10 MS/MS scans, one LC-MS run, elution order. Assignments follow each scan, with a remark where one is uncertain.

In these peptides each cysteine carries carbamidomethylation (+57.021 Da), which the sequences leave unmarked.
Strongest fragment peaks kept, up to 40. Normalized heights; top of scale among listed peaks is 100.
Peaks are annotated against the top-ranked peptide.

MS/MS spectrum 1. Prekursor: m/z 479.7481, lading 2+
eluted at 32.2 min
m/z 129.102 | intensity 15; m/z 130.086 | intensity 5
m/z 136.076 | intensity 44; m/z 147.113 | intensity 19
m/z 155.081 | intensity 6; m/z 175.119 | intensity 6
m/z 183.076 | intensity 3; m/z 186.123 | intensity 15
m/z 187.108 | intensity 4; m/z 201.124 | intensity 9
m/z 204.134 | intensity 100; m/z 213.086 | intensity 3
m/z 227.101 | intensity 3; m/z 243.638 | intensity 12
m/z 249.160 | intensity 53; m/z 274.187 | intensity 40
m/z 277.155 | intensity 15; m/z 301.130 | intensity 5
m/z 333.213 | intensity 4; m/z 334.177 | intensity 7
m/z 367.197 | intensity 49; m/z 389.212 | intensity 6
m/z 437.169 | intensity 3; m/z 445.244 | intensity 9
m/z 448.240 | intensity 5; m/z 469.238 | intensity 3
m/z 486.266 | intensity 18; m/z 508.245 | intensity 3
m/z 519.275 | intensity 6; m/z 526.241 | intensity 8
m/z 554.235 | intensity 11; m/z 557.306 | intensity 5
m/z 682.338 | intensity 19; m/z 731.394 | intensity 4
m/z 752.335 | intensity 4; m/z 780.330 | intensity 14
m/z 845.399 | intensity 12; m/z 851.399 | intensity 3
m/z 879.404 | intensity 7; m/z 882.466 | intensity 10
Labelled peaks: y1 +K = 147.113, y3 +SV = 333.213, y4 +D = 448.240, y5 +A = 519.275, y6 +Y = 682.338, y7 +Y = 845.399, b2 +IY = 277.155, y1-H2O = 129.102, y1-NH3 = 130.086, a2 = 249.160, immonium Y = 136.076
Sequence: IYYADSVK
Match confidence: almost certain
Precursor mass error: +0.9 ppm
Backbone bonds with an ion: 6 of 7
Measured neutral mass: 957.482 Da

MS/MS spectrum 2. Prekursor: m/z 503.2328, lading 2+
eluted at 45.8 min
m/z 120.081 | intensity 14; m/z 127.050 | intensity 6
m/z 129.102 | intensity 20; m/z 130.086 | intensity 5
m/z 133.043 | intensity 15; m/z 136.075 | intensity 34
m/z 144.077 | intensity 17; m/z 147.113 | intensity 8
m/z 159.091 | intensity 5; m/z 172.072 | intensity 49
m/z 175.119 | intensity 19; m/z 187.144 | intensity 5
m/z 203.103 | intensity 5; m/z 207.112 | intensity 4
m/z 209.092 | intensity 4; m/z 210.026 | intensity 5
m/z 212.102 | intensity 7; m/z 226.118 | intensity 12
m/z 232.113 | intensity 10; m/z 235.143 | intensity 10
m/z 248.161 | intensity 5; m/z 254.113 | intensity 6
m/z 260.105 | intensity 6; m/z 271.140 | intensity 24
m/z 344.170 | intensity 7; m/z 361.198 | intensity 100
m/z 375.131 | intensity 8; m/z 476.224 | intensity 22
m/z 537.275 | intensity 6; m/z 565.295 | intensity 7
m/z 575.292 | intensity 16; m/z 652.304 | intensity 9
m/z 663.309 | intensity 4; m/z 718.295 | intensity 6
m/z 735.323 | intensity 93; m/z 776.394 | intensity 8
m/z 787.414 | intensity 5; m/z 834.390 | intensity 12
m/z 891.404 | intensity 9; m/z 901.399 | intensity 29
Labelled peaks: y1 +R = 175.119, y2 +W = 361.198, y3 +D = 476.224, y4 +V = 575.292, y5 +C = 735.323, y6 +V = 834.390, y7 +G = 891.404, b2 +NG = 172.072, b3 +V = 271.140, y2-NH3 = 344.170, y5-NH3 = 718.295, b3-NH3 = 254.113, a2 = 144.077, int VC-CO = 232.113, int VC = 260.105, int CVD = 375.131, immonium C(cam) = 133.043, immonium W = 159.091
Sequence: NGVCVDWR
Match confidence: almost certain
Precursor mass error: +1.2 ppm
Backbone bonds with an ion: 7 of 7
Measured neutral mass: 1004.451 Da

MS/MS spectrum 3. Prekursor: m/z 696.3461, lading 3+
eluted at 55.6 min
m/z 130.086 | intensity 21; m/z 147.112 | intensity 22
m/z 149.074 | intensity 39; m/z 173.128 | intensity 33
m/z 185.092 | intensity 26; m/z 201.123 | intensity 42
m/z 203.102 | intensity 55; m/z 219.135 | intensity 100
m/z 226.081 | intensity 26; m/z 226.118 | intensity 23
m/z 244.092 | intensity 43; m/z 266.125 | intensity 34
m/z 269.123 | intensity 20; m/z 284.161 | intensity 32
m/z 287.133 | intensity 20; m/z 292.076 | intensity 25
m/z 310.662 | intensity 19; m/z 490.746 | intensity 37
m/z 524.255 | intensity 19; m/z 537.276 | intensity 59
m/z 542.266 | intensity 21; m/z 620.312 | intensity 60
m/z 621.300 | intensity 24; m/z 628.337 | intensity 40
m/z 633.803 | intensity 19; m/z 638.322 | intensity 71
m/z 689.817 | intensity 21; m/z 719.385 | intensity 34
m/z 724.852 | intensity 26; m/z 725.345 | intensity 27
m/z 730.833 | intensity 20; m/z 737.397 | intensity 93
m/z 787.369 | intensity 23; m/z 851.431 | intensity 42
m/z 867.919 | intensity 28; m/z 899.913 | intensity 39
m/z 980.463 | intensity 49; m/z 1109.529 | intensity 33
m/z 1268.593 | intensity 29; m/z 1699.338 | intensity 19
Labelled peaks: y2 +TV = 219.135, b2 +HQ = 266.125, b5 +GTI = 537.276, b6 +T = 638.322, b7 +V = 737.397, b8 +N = 851.431, b9 +E = 980.463, b9++ = 490.746, b10 +E = 1109.529, y2-H2O = 201.123, b6-H2O = 620.312, b6-NH3 = 621.300, b6-H2O++ = 310.662, b7-H2O = 719.385, b13-NH3++ = 689.817, b14-H2O++ = 724.852, b14-NH3++ = 725.345, int TT-H2O = 185.092, int TT = 203.102, int NE-H2O = 226.081, int NE = 244.092, int QGT-H2O = 269.123, int QGT = 287.133
Sequence: HQGTITVNEEGTQATTVTTV
Match confidence: highly likely
Precursor mass error: -0.7 ppm
Backbone bonds with an ion: 8 of 19
Measured neutral mass: 2086.016 Da

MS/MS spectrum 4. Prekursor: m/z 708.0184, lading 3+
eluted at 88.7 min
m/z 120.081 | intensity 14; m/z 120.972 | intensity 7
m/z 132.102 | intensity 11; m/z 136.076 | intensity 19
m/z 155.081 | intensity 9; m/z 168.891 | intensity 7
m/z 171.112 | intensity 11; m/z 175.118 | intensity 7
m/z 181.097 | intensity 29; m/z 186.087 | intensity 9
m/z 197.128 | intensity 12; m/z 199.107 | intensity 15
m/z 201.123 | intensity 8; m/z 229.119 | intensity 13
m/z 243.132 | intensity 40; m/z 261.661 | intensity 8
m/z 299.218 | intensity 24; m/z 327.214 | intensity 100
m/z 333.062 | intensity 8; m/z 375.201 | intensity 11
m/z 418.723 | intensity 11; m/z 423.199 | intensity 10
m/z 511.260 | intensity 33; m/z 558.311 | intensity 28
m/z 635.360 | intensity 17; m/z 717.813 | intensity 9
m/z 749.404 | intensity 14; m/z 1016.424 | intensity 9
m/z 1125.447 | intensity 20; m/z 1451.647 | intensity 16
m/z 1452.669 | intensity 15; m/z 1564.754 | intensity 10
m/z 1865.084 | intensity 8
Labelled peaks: y1 +L = 132.102, y5 = 558.311, b3 +RAV = 327.214, b6 +PPN = 635.360, b7 +N = 749.404, b7++ = 375.201, b8++ +S = 418.723, b10++ +NA = 511.260, b14 = 1451.647, b15 +L = 1564.754, y2-H2O = 243.132, b14-NH3++ = 717.813, a3 = 299.218, int AV = 171.112, int PT-H2O = 181.097, int NA = 186.087, int VP = 197.128, int PT = 199.107, int TV = 201.123, int DL = 229.119, int PPNN = 423.199
Sequence: RAVPPNNSNAAEDDLPTVEL
Match confidence: highly likely
Precursor mass error: -0.2 ppm
Backbone bonds with an ion: 8 of 19
Measured neutral mass: 2121.033 Da

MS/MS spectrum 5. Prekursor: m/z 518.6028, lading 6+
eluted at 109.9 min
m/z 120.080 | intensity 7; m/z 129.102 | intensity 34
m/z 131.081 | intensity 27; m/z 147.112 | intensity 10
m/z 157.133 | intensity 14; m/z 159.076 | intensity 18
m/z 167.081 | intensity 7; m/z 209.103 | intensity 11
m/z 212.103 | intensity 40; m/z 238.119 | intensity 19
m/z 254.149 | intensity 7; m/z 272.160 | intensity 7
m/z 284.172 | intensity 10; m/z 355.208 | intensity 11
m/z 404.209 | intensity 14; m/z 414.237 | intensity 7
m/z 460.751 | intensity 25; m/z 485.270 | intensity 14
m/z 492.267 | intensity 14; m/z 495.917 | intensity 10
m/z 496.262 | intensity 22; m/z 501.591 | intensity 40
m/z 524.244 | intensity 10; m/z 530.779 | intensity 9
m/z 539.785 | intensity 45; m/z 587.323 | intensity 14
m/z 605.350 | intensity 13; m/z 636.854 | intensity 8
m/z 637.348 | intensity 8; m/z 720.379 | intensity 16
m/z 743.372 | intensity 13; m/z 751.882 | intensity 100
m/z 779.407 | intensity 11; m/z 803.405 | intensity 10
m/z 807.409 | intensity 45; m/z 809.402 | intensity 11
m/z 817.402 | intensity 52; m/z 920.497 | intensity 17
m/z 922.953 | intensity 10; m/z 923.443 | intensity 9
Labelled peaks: y1 +K = 147.112, y2 +H = 284.172, y3 +A = 355.208, y4 +H = 492.267, y5 +L = 605.350, y6 +D = 720.379, y7 +S = 807.409, y7++ = 404.209, y8 +L = 920.497, y8++ = 460.751, y10++ +SA = 539.785, y23+++ = 809.402, b4 = 414.237, b5 +A = 485.270, b12++ = 587.323, b13++ +V = 636.854, b15++ +DD = 751.882, b15+++ = 501.591, b16++ +M = 817.402, b18++ +PN = 922.953, y1-H2O = 129.102, y10-H2O++ = 530.779, b15-NH3++ = 743.372, int SA-CO = 131.081, int SA = 159.076, int AH = 209.103, int PN = 212.103, int ALS-H2O = 254.149, int ALS = 272.160
Sequence: KVADALT(-h2o)NAVAHVDDMPNALSALSDLHAHK
Match confidence: more likely than not
Measured neutral mass: 3105.573 Da

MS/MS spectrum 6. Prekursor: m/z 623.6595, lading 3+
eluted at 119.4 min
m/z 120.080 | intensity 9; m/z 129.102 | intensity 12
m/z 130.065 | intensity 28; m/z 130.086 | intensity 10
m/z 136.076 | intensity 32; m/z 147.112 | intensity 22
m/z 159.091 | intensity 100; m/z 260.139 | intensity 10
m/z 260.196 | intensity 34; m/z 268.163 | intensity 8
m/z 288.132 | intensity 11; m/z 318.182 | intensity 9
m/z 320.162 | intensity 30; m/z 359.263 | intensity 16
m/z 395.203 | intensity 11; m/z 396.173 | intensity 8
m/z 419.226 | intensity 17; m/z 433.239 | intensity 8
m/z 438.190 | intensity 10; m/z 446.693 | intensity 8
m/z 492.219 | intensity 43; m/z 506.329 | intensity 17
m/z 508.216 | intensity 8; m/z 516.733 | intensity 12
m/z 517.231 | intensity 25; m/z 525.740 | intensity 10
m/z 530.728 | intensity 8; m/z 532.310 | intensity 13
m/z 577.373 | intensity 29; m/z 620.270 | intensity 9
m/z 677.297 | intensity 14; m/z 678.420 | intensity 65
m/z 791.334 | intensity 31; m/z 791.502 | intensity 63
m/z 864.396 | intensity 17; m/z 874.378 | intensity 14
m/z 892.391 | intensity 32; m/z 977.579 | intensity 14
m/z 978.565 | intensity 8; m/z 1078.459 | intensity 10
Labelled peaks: y1 +K = 147.112, y2 +L = 260.196, y3 +V = 359.263, y4 +F = 506.329, y5 +A = 577.373, y6 +T = 678.420, y7 +L = 791.502, y8 +W = 977.579, b4 = 492.219, b5 +Q = 620.270, b6 +G = 677.297, b7 +N = 791.334, b7++ = 396.173, b8 +T = 892.391, b8++ = 446.693, b9 +W = 1078.459, y1-H2O = 129.102, y1-NH3 = 130.086, b8-H2O = 874.378, b8-NH3++ = 438.190, b9-H2O++ = 530.728, a8 = 864.396, int TW-CO = 260.139, int TW = 288.132, int AFV = 318.182, int TAF = 320.162, int TAFV = 419.226, int LTAF = 433.239, immonium F = 120.080, immonium Y = 136.076, immonium W = 159.091
Sequence: YGRN(deam)QGNTWLTAFVLK
Match confidence: highly likely
Also possible: YGRNQ(deam)GNTWLTAFVLK [less likely]
Precursor mass error: -0.8 ppm
Backbone bonds with an ion: 12 of 15
Measured neutral mass: 1867.957 Da

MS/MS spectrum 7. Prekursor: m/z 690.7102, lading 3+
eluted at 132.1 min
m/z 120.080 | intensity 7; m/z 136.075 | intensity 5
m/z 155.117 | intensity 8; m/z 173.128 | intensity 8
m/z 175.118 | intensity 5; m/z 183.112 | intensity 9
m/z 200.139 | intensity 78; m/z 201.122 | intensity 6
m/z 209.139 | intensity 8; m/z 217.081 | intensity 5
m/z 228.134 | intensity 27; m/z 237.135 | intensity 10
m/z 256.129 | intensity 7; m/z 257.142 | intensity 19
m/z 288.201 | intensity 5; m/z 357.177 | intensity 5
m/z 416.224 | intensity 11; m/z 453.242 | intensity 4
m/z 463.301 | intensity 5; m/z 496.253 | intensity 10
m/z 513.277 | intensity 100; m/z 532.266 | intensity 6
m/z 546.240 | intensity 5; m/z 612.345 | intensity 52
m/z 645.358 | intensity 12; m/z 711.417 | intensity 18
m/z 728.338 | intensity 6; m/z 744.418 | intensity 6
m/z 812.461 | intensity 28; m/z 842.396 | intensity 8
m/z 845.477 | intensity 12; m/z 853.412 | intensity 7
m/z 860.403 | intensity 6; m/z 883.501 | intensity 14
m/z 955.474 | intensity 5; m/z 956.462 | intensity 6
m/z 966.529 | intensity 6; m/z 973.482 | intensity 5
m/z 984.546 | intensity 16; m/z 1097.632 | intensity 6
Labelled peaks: y1 +R = 175.118, y4 +PSG = 416.224, y5 +P = 513.277, y5++ = 257.142, y6 +V = 612.345, y7 +V = 711.417, y8 +T = 812.461, y9 +A = 883.501, y10 +T = 984.546, y11 +L = 1097.632, b2 +NI = 228.134, b8 = 860.403, b9 +L = 973.482, y5-NH3 = 496.253, y10-H2O = 966.529, b9-H2O = 955.474, b9-NH3 = 956.462, a2 = 200.139, int IS-CO = 173.128, int IS-H2O = 183.112, int IS = 201.122, int SE = 217.081
Sequence: NISETDLSLLTATVVPPSGR
Match confidence: almost certain
Precursor mass error: +4.0 ppm
Backbone bonds with an ion: 11 of 19
Measured neutral mass: 2069.109 Da

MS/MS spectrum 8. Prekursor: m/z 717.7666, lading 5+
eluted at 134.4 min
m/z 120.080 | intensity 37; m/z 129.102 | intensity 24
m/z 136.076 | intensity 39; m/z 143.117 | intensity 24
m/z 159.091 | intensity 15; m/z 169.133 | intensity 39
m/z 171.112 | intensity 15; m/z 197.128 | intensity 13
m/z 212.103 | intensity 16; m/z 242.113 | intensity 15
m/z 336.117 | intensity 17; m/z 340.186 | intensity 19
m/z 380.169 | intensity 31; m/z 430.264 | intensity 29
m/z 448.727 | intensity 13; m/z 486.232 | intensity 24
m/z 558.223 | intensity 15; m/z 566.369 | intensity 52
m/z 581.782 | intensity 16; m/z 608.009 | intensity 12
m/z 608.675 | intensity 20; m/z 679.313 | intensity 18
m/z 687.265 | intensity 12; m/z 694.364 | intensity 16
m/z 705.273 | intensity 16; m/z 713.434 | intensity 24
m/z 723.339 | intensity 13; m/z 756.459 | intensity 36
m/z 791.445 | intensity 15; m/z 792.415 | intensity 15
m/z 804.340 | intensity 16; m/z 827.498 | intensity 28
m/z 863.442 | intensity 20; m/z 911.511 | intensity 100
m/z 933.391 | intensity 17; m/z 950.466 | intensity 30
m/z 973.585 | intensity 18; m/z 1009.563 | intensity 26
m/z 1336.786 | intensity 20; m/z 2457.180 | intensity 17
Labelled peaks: y4 = 430.264, y7 +PTK = 756.459, y8 +A = 827.498, y13 = 1336.786, y18++ = 911.511, y18+++ = 608.009, y20++ +PV = 1009.563, b6 = 705.273, b7 +V = 804.340, b8 +E = 933.391, b5-H2O = 558.223, b6-H2O = 687.265, int AV-CO = 143.117, int VP-CO = 169.133, int AV = 171.112, int VP = 197.128, int PGS = 242.113, int YDG = 336.117, int PLE = 340.186, int PGSPF = 486.232, immonium F = 120.080, immonium Y = 136.076
Sequence: EEGPYEVEVTYDGVPVPGSPFPLEAVAPTKPSKV
Match confidence: highly likely
Precursor mass error: -0.2 ppm
Backbone bonds with an ion: 9 of 33
Measured neutral mass: 3583.797 Da

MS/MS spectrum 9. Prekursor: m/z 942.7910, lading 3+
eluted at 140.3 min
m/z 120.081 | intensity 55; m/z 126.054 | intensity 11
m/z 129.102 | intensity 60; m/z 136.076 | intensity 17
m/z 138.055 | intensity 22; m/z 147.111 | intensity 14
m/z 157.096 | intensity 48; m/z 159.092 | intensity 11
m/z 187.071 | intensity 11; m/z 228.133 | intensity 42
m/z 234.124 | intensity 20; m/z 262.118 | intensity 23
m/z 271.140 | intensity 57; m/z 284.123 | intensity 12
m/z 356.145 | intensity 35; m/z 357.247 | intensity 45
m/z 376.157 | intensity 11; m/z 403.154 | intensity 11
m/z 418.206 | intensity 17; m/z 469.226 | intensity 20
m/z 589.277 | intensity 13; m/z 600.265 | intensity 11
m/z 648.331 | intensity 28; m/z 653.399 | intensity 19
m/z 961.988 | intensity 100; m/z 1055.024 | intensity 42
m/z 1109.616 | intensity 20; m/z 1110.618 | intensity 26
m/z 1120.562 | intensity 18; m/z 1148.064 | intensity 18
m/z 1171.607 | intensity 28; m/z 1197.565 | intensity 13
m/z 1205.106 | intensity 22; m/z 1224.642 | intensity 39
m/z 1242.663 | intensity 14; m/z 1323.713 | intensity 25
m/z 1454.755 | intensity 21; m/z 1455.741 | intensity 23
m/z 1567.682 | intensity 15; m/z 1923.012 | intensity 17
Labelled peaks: y1 +K = 147.111, y3 +PL = 357.247, y6 +PAQ = 653.399, y9 +NWR = 1109.616, y10 +D = 1224.642, y11 +V = 1323.713, y12 +M = 1454.755, y16 = 1923.012, y16++ = 961.988, y18++ +GE = 1055.024, y20++ +GE = 1148.064, b1 +(carb)-L = 157.096, b2 +N = 271.140, b3 +F = 418.206, b5 +NG = 589.277, a1 = 129.102, int GE = 187.071, int NF-CO = 234.124, int NF = 262.118, int GEP = 284.123, int EPE = 356.145, int NFN = 376.157, int PEEL = 469.226, int PEELM = 600.265, immonium F = 120.081, immonium W = 159.092, y9 13C = 1110.618
Sequence: (carb)-LNFNGEGEPEELMVDNWRPAQPLK
Match confidence: highly likely
Precursor mass error: +2.4 ppm
Backbone bonds with an ion: 14 of 23
Measured neutral mass: 2825.351 Da

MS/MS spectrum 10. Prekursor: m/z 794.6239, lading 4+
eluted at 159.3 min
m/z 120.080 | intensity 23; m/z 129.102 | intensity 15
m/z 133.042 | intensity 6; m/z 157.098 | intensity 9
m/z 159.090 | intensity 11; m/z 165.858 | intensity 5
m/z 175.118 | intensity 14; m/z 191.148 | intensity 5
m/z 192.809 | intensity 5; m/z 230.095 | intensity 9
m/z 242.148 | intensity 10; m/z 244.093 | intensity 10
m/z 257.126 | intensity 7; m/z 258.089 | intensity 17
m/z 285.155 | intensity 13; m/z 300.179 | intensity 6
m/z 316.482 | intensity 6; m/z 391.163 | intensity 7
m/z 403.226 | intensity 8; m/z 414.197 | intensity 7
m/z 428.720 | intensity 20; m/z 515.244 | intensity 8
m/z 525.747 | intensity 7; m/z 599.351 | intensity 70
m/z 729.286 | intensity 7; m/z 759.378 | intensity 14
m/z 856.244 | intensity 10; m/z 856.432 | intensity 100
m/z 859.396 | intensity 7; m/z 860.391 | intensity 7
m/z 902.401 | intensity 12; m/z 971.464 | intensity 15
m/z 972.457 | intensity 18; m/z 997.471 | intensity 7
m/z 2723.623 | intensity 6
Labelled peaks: y1 +R = 175.118, y3 +LD = 403.226, y5 +PV = 599.351, y5++ = 300.179, y6 +C = 759.378, y7 +P = 856.432, y7++ = 428.720, y8 +D = 971.464, b1 +(carb)-L = 157.098, b2 +Q = 285.155, b3 +E = 414.197, b4 +T = 515.244, b7 +SNW = 902.401, b8-H2O = 997.471, a1 = 129.102, int PC-CO = 230.095, int QD = 244.093, int QQ = 257.126, int PC = 258.089, int FQD = 391.163, immonium F = 120.080, immonium C(cam) = 133.042, immonium W = 159.090
Sequence: (carb)-LQETSNWLLSQQQADGSFQDPCPVLDR
Match confidence: about even
Measured neutral mass: 3174.466 Da

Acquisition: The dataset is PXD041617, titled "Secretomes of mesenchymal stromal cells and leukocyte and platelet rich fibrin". This one is from Homo sapiens. The proteins had been digested by trypsin. Note that the data were acquired on LTQ Orbitrap Elite with HCD fragmentation.